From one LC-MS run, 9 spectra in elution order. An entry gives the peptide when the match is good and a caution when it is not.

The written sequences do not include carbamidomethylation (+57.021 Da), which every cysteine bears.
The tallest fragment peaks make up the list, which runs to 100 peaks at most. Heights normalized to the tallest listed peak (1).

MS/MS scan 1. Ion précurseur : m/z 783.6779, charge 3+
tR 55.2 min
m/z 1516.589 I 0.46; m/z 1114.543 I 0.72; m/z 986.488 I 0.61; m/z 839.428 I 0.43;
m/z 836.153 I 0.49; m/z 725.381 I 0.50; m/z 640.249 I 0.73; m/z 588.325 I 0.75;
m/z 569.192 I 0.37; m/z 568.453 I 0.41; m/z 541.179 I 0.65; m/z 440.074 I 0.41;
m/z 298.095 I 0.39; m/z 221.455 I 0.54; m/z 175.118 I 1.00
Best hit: AGDCHVYTSNEQFNHWLNR at M+1 [0.90]
Modifications: only the fixed ones; Monoisotopic mass: 2347.0189 Da; Protein match: Putative Amylo-alpha-1,6-glucosidase (NITMOv2_2514, A0A0K2GEB6); Order not shown by the fragments: A1-H5, Y7-E11, W16-N18
Marked peaks:
m/z 175.118: y(1)
m/z 588.325: y(4)
m/z 725.381: y(5)
m/z 839.428: y(6)
m/z 986.488: y(7)
m/z 1114.543: y(8)
m/z 541.179: b(5)
m/z 640.249: b(6)
m/z 298.095: internal CH

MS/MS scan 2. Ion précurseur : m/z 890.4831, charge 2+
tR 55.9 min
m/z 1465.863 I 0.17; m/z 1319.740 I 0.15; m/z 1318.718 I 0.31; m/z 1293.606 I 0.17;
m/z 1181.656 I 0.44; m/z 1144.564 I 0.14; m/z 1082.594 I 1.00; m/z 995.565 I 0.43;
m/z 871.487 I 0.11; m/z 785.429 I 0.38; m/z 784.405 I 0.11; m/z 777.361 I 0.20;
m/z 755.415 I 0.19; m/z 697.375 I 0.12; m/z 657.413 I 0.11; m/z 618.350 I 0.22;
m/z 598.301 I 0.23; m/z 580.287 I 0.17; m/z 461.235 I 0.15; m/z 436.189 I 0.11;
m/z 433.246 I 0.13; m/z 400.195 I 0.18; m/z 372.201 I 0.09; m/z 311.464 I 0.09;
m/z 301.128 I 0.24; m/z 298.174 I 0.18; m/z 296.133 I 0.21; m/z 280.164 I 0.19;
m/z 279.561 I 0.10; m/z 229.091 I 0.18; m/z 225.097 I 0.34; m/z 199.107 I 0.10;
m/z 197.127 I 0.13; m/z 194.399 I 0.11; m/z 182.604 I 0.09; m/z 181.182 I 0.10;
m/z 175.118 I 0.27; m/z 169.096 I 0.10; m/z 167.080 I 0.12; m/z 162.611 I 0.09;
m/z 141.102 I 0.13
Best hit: TPVYHVSPLPPGPYVR at M+1 [0.99]
Modifications: none; Monoisotopic mass: 1777.9515 Da; Protein match: histidine kinase (NITMOv2_0153, A0A0K2G6M1); Order not shown by the fragments: T1-P2, P8-L9, P10-V15
Marked peaks:
m/z 175.118: y(1)
m/z 785.429: y(7)
m/z 995.565: y(9)
m/z 1082.594: y(10)
m/z 1181.656: y(11)
m/z 1318.718: y(12)
m/z 199.107: b(2)
m/z 298.174: b(3)
m/z 461.235: b(4)
m/z 598.301: b(5)
m/z 697.375: b(6)
m/z 784.405: b(7)
m/z 280.164: b(3)-H2O
m/z 580.287: b(5)-H2O
m/z 197.127: internal PV
m/z 301.128: internal YH
m/z 400.195: internal VYH

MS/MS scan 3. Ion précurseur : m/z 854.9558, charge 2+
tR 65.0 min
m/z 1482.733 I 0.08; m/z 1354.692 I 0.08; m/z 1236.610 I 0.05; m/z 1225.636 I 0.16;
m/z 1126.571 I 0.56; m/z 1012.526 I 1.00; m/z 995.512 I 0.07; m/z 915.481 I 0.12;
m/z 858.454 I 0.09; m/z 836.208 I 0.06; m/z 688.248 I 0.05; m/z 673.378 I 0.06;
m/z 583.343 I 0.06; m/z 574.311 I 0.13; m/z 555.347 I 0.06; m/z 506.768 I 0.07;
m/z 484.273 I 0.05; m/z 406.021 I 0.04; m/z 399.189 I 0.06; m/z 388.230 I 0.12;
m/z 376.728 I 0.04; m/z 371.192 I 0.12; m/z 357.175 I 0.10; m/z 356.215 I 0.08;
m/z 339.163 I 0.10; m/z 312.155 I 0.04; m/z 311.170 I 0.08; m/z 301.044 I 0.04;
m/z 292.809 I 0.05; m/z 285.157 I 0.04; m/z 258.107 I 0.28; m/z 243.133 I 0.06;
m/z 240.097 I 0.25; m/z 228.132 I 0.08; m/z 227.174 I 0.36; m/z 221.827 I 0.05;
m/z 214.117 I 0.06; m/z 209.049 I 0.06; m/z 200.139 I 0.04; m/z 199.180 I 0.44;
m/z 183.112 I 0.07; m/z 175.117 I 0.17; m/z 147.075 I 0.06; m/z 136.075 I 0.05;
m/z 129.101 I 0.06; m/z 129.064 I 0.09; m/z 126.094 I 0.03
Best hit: LIEQVNPGGQVWNVR [0.99]
Modifications: none; Monoisotopic mass: 1707.9057 Da; Order not shown by the fragments: G9-Q10, N13-V14
Marked peaks:
m/z 175.117: y(1)
m/z 388.230: y(3)
m/z 574.311: y(4)
m/z 673.378: y(5)
m/z 858.454: y(7)
m/z 915.481: y(8)
m/z 1012.526: y(9)
m/z 506.768: y(9)²⁺
m/z 1126.571: y(10)
m/z 1225.636: y(11)
m/z 1482.733: y(13)
m/z 227.174: b(2)
m/z 356.215: b(3)
m/z 484.273: b(4)
m/z 583.343: b(5)
m/z 995.512: y(9)-NH3
m/z 199.180: a(2)
m/z 555.347: a(5)
m/z 200.139: internal QV-CO
m/z 214.117: internal VN
m/z 228.132: internal QV
m/z 240.097: internal EQ-H2O
m/z 243.133: internal IE
m/z 258.107: internal EQ
m/z 311.170: internal VNP
m/z 339.163: internal EQV-H2O
m/z 357.175: internal EQV
m/z 371.192: internal IEQ

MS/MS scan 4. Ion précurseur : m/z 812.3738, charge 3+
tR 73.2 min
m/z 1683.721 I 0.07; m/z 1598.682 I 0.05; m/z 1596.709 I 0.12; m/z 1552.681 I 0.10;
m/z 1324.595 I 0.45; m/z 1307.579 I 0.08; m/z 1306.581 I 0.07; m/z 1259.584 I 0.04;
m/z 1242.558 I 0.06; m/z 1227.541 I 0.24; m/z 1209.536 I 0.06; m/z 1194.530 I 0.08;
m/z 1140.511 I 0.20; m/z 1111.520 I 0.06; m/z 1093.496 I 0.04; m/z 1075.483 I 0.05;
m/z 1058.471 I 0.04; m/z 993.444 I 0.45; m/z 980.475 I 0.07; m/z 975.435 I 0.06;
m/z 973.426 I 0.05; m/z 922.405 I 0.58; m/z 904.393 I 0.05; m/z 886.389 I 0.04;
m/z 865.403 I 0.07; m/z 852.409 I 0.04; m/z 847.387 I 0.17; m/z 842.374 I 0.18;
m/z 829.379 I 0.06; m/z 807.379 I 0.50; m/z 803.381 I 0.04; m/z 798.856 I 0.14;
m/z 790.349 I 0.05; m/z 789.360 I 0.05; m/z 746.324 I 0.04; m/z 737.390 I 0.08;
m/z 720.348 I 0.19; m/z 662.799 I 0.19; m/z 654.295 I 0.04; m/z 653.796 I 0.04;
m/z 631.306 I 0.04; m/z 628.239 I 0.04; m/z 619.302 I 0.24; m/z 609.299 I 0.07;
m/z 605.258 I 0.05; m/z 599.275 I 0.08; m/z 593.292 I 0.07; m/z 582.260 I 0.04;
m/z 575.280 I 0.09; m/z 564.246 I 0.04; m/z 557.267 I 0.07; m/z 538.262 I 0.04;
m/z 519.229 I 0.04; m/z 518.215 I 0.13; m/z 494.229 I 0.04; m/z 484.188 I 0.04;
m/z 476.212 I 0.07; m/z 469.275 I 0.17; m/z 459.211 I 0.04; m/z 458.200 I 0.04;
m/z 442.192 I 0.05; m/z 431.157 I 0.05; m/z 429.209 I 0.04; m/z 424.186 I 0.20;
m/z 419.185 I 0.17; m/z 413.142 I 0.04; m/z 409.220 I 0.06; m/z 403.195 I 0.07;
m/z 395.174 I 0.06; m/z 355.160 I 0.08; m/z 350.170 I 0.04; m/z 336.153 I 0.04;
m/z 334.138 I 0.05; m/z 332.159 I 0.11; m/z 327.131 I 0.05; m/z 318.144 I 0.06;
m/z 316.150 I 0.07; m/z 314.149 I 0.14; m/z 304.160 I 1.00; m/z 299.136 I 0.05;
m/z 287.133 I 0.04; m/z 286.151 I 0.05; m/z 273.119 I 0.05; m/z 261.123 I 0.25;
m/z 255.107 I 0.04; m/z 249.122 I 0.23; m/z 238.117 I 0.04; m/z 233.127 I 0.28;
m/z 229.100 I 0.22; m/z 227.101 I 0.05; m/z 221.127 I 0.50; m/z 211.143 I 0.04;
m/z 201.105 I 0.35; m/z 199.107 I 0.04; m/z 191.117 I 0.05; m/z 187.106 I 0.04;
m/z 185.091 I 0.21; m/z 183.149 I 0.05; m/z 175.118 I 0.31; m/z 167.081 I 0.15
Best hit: TFSTGVNGTPM[Oxidation]PSFADSTTVDER at M+2 [0.90]
Modifications: oxidation on M11; Monoisotopic mass: 2432.0802 Da; Protein match: Putative Nitrite oxidoreductase, cytochrome c containing membrane subunit (NITMOv2_3640, A0A0K2GHE3); Order not shown by the fragments: T1-F2, T4-V6, N7-T9, P10-M11, T19-V20
Marked peaks:
m/z 175.118: y(1)
m/z 304.160: y(2)
m/z 419.185: y(3)
m/z 619.302: y(5)
m/z 720.348: y(6)
m/z 807.379: y(7)
m/z 922.405: y(8)
m/z 993.444: y(9)
m/z 1140.511: y(10)
m/z 1227.541: y(11)
m/z 1324.595: y(12)
m/z 662.799: y(12)²⁺
m/z 249.122: b(2)
m/z 336.153: b(3)
m/z 593.292: b(6)
m/z 865.403: b(9)
m/z 286.151: y(2)-H2O
m/z 287.133: y(2)-NH3
m/z 790.349: y(7)-NH3
m/z 904.393: y(8)-H2O
m/z 975.435: y(9)-H2O
m/z 1209.536: y(11)-H2O
m/z 1306.581: y(12)-H2O
m/z 1307.579: y(12)-NH3
m/z 653.796: y(12)-H2O²⁺
m/z 318.144: b(3)-H2O
m/z 476.212: b(5)-H2O
m/z 575.280: b(6)-H2O
m/z 847.387: b(9)-H2O
m/z 221.127: a(2)
m/z 167.081: internal PS-H2O
m/z 185.091: internal PS
m/z 199.107: internal TP
m/z 255.107: internal NGT-H2O
m/z 273.119: internal NGT
m/z 314.149: internal PSF-H2O
m/z 316.150: internal TVD
m/z 332.159: internal PSF
m/z 334.138: internal FAD
m/z 403.195: internal PSFA
m/z 654.295: y(12)-H2O²⁺ M+1

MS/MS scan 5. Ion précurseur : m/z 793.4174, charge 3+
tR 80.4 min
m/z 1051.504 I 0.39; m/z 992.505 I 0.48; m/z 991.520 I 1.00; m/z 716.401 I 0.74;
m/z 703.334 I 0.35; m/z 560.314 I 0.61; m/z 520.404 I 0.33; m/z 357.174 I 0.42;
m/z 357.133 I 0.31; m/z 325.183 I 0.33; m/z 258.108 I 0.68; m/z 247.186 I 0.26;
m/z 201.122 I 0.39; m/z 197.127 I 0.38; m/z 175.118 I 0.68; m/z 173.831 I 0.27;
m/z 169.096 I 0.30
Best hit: EQIPPHELETIVSSTGVLSQGR at M+1 [0.60] / something else [0.40]
Marked peaks:
m/z 175.118: y(1)
m/z 560.314: y(5)
m/z 716.401: y(7)
m/z 991.520: y(10)
m/z 258.108: b(2)
m/z 201.122: internal LS
m/z 703.334: internal PPHELE

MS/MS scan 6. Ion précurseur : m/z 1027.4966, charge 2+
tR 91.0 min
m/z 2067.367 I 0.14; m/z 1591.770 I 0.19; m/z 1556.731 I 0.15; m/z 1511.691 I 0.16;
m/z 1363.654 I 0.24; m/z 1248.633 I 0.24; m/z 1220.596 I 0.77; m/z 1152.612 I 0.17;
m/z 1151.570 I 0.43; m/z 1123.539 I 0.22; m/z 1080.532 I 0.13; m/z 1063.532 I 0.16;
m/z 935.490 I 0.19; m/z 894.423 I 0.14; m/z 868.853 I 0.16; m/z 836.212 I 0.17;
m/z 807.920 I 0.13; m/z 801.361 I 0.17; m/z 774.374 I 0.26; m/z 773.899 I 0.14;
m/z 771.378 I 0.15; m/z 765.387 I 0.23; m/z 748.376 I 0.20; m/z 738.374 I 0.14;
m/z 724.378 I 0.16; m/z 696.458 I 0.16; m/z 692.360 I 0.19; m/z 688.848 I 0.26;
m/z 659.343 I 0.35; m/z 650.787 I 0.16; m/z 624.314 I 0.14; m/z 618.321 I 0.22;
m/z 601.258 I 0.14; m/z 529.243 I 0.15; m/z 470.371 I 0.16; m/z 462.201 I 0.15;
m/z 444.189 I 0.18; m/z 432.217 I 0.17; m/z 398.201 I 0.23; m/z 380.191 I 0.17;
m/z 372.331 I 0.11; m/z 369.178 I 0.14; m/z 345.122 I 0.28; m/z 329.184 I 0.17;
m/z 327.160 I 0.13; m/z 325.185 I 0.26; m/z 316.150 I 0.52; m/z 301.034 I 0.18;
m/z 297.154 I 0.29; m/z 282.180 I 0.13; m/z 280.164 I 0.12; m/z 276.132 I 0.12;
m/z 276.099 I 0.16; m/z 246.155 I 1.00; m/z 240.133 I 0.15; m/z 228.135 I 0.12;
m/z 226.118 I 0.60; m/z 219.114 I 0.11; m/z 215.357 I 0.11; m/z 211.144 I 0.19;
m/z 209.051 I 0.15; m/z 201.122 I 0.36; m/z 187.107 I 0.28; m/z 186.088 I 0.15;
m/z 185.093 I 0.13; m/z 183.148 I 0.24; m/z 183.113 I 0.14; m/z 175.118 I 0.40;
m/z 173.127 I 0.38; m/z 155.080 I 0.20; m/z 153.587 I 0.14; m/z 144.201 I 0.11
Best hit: SLDVGAFDGQQGLFSVADAR at M+1 [0.99]
Modifications: none; Monoisotopic mass: 2051.9912 Da; Protein match: Aminoglycoside phosphotransferase domain-containing protein (NITMOv2_3843, A0A0K2GHY0); Order not shown by the fragments: S1-L2, V4-F7, G9-Q11, G12-L13, S15-V16, A17-D18
Marked peaks:
m/z 175.118: y(1)
m/z 246.155: y(2)
m/z 432.217: y(4)
m/z 618.321: y(6)
m/z 765.387: y(7)
m/z 935.490: y(9)
m/z 1248.633: y(12)
m/z 1363.654: y(13)
m/z 201.122: b(2)
m/z 316.150: b(3)
m/z 183.113: b(2)-H2O
m/z 173.127: a(2)
m/z 228.135: internal VGA
m/z 276.132: internal GAF

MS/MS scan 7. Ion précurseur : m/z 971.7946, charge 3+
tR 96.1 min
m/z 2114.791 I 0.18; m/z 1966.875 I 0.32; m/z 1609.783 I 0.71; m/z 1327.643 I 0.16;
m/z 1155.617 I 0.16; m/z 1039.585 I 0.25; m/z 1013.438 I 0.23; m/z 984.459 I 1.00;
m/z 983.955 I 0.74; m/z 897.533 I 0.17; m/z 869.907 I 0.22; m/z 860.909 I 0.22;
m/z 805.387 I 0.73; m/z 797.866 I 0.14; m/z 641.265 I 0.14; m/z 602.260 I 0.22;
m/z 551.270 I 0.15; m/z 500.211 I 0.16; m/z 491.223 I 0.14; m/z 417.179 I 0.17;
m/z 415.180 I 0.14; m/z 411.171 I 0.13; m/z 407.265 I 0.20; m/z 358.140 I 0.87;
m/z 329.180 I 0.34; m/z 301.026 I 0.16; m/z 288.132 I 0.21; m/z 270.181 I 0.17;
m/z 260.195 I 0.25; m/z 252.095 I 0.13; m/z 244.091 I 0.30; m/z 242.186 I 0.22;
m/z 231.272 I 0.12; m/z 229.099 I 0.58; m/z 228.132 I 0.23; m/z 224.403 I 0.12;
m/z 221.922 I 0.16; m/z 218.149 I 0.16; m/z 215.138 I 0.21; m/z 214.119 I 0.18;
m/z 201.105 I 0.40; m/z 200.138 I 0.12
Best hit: GAGEGFTINVPMEPGEGDDAYREIFLK at M+1 [0.60] / something else [0.40]
Marked peaks:
m/z 260.195: y(2)
m/z 407.265: y(3)
m/z 1039.585: y(8)
m/z 1609.783: y(14)
m/z 805.387: y(14)²⁺
m/z 869.907: y(15)²⁺
m/z 1966.875: y(17)
m/z 983.955: y(17)²⁺
m/z 242.186: y(2)-H2O
m/z 860.909: y(15)-H2O²⁺
m/z 602.260: b(7)-H2O
m/z 244.091: internal GEG
m/z 329.180: internal TIN
m/z 358.140: internal PME
m/z 984.459: y(17)²⁺ M+1

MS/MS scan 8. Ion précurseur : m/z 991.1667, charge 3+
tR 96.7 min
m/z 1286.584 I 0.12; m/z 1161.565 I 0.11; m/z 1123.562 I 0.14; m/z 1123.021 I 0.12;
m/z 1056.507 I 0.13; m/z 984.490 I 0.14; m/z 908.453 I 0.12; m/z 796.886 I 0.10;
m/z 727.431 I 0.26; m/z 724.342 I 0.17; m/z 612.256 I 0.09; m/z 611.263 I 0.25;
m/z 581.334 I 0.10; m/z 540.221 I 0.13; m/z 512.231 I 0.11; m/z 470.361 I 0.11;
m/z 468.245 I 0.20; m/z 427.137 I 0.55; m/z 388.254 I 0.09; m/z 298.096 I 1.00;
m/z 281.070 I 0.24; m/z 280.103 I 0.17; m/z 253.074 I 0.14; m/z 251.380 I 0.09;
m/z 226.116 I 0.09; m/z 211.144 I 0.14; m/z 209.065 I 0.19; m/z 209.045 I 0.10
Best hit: CHELALLADELLHTHGSDVMPLEQLK at M+2 [0.90]
Modifications: only the fixed ones; Monoisotopic mass: 2968.4787 Da; Protein match: TniQ domain-containing protein (NITMOv2_0117, A0A0K2G7H6); Order not shown by the fragments: C1-H2, L7-A8, D9-V19, P21-E23, Q24-K26
Marked peaks:
m/z 388.254: y(3)
m/z 727.431: y(6)
m/z 298.096: b(2)
m/z 427.137: b(3)
m/z 540.221: b(4)
m/z 611.263: b(5)
m/z 724.342: b(6)
m/z 908.453: b(8)
m/z 1056.507: b(19)²⁺
m/z 984.490: precursor-H2O³⁺
m/z 211.144: internal PL
m/z 468.245: internal PLEQ

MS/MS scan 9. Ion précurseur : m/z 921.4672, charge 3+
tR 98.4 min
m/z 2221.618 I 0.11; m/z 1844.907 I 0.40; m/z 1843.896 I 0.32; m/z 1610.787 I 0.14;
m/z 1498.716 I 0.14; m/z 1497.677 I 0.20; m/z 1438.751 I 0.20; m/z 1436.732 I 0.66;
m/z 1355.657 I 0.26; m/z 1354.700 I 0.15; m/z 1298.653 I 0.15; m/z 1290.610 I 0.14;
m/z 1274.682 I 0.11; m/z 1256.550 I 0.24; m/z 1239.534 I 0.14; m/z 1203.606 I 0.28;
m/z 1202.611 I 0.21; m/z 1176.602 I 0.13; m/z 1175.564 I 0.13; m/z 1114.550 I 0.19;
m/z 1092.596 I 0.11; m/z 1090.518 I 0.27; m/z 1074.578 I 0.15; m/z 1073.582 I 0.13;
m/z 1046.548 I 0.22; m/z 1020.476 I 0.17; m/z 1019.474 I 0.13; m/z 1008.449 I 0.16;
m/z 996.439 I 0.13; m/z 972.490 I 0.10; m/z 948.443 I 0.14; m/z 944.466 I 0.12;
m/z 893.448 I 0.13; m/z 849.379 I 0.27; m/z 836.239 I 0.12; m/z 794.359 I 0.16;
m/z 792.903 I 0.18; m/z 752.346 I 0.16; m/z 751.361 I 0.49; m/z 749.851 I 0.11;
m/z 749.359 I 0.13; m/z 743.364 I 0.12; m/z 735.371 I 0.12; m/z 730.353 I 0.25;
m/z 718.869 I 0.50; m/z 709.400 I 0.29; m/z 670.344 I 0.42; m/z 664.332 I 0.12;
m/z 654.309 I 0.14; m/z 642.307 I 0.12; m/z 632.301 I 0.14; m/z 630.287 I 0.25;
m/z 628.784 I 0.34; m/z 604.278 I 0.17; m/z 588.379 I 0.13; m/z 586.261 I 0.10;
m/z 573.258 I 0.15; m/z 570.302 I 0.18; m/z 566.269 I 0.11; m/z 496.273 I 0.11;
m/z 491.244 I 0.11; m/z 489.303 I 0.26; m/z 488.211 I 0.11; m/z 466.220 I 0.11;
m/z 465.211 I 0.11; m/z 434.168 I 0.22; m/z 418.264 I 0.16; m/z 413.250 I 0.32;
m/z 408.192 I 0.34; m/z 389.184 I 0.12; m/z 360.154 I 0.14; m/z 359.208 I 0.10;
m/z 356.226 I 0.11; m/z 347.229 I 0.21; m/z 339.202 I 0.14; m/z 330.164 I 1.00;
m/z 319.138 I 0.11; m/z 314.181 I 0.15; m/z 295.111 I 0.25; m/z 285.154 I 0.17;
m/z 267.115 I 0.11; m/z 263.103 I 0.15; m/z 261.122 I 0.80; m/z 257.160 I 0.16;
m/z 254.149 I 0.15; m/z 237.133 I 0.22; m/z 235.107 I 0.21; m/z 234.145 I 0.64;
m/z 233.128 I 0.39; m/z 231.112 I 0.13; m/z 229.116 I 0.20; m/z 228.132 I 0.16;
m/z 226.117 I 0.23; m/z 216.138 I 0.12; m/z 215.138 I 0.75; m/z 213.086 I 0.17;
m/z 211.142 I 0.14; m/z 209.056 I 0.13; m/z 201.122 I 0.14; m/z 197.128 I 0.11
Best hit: TIDFGGGLGVPYFPHEQELDVAALSK at M+2 [0.90]
Modifications: none; Monoisotopic mass: 2759.3806 Da; Protein match: Diaminopimelate decarboxylase (NITMOv2_3385, A0A0K2GGN1); Order not shown by the fragments: T1-I2, F4-V10, P11-F13, Q17-D20, S25-K26
Marked peaks:
m/z 234.145: y(2)
m/z 347.229: y(3)
m/z 418.264: y(4)
m/z 489.303: y(5)
m/z 588.379: y(6)
m/z 1073.582: y(10)
m/z 1202.611: y(11)
m/z 670.344: y(12)²⁺
m/z 1436.732: y(13)
m/z 718.869: y(13)²⁺
m/z 1843.896: y(16)
m/z 215.138: b(2)
m/z 330.164: b(3)
m/z 216.138: y(2)-H2O
m/z 201.122: y(4)-NH3²⁺
m/z 197.128: b(2)-H2O
m/z 573.258: b(6)-H2O
m/z 630.287: b(7)-H2O
m/z 743.364: b(8)-H2O
m/z 1298.653: b(25)-H2O²⁺
m/z 228.132: internal GGL
m/z 254.149: internal GVP
m/z 285.154: internal GGGL
m/z 319.138: internal FGGG
m/z 408.192: internal PYF
m/z 1074.578: y(10) M+1
m/z 1203.606: y(11) M+1
m/z 1844.907: y(16) M+1

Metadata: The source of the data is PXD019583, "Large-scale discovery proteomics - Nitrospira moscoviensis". The sample under study is from Nitrospira moscoviensis. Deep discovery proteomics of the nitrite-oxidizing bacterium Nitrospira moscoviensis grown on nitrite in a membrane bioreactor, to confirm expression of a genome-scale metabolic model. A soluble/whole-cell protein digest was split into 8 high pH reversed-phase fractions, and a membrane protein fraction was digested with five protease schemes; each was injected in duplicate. The sample: run type: fraction series; strain: M-1; genome: NZ_CP011801.1; material: cells; medium: NOB mineral salts medium with nitrite; setting: membrane bioreactor, steady state; extract: soluble protein fraction, high pH reversed-phase fractionated; fraction: high pH fraction 6. For digestion, trypsin was used. Spectra from Q Exactive.